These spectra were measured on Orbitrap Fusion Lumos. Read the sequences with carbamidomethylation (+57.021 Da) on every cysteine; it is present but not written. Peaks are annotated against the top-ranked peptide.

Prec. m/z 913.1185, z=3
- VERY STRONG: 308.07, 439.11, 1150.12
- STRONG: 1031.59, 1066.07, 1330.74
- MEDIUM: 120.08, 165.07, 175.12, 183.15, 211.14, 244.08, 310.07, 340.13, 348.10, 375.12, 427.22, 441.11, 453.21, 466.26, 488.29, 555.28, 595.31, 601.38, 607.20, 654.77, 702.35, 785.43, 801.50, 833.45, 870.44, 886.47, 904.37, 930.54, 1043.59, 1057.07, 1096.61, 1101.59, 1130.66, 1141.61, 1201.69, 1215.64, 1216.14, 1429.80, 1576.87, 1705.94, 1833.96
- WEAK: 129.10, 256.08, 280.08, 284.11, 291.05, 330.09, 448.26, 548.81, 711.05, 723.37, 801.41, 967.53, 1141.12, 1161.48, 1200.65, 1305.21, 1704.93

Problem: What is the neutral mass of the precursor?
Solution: 2736.334 Da, which is the difference m/z − 1.00728 multiplied by 3.

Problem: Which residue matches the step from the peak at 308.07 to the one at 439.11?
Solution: Between the peaks lies a gap of 131.04, matching methionine (M), for which the residue mass is 131.04.

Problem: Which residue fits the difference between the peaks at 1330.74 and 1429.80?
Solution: The gap is 99.06, which matches valine (V), residue mass 99.07.

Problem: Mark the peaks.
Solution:
| m/z | ion |
|---|---|
| 175.12 | y1 |
| 488.29 | y4 |
| 601.38 | y5 |
| 801.50 | y7 |
| 930.54 | y8 |
| 1031.59 | y9 |
| 1130.66 | y10 |
| 1201.69 | y11 |
| 1330.74 | y12 |
| 1429.80 | y13 |
| 1576.87 | y14 |
| 1704.93 | y15 |
| 1833.96 | y16 |
| 1066.07 | y19++ |
| 1101.59 | y20++ |
| 1150.12 | y21++ |
| 1215.64 | y22++ |
| 308.07 | b2 |
| 439.11 | b3 |
| 607.20 | b5 |
| 904.37 | b8 |
| 1161.48 | b10 |
| 1057.07 | y19-H2O++ |
| 1141.12 | y21-H2O++ |
| 1141.61 | y21-NH3++ |
| 244.08 | b2-CH4SO |
| 375.12 | b3-CH4SO |
| 280.08 | a2 |
| 427.22 | internal-PTVE |
| 466.26 | internal-PAPTV |
| 555.28 | internal-PTVEQ |
| 595.31 | internal-PAPTVE |
| 702.35 | internal-PTVEQF |
| 120.08 | imm(F) |
| 1216.14 | y22++ 13C |
| 1705.94 | y15 13C |

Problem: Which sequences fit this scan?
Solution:
1) M(ox)CMPAPTVEQFVEAVTETVLANKR, secure, 99%

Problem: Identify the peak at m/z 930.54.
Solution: The ion y8 accounts for m/z 930.54: the last 8 residues (ETVLANKR), charge 1+.

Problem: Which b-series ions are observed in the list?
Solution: b2, b3, b5, b8 and b10.

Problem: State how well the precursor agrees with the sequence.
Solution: By calculation the m/z is 913.1168, which means an error of +1.9 ppm.

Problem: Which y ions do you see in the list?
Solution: y1, y4, y5, y7, y8, y9, y10, y11, y12, y13, y14, y15, y16, y19, y20, y21 and y22.